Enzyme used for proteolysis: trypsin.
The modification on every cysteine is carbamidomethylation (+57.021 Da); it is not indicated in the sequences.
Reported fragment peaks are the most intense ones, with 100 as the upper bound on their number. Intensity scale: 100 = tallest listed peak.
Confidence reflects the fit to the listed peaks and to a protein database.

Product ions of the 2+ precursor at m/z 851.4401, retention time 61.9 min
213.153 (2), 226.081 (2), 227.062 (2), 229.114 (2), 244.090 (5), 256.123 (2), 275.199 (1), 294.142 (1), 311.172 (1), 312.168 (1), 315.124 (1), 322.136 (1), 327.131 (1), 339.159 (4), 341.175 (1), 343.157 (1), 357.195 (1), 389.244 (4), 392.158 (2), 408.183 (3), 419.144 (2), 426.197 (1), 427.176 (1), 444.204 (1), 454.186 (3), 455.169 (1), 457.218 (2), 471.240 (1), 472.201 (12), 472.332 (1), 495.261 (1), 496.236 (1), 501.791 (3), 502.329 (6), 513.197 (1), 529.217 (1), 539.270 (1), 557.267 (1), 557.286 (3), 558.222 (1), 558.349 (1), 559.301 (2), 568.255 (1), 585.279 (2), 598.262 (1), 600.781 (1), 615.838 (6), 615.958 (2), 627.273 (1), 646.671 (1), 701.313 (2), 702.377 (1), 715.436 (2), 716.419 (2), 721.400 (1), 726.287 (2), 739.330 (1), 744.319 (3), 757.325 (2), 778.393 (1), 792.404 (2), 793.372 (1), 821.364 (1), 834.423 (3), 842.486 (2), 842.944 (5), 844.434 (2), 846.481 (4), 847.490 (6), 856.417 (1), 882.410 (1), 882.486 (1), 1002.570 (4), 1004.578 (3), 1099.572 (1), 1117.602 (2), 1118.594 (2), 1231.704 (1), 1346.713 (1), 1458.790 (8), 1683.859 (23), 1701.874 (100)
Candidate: ENLDIDGVMNVLNKK, probability 0.99
Mods: none
Calculated mass: 1700.8767 Da
Explained intensity: 65%
Bonds covered: 10 of 14
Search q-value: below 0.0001
Precursor neutral mass: 1700.866 Da
Matched peaks:
226.081	b(2)-H2O
227.062	b(2)-NH3
244.090	b(2)
339.159	b(3)-H2O
343.157	int(NLD)
389.244	y(3)
444.204	a(4)
454.186	b(4)-H2O
455.169	b(4)-NH3
472.201	b(4)
501.791	y(9)^2
502.329	y(4)
557.286	a(5)
559.301	y(10)^2
568.255	b(5)-NH3
585.279	b(5)
615.838	y(11)^2
715.436	y(6)
721.400	y(13)-NH3^2
739.330	b(7)-H2O
757.325	b(7)
778.393	b(14)^2
842.944	p-NH3^2
846.481	y(7)
856.417	b(8)
1002.570	y(9)
1099.572	y(10)-H2O
1117.602	y(10)
1458.790	y(13)
1701.874	p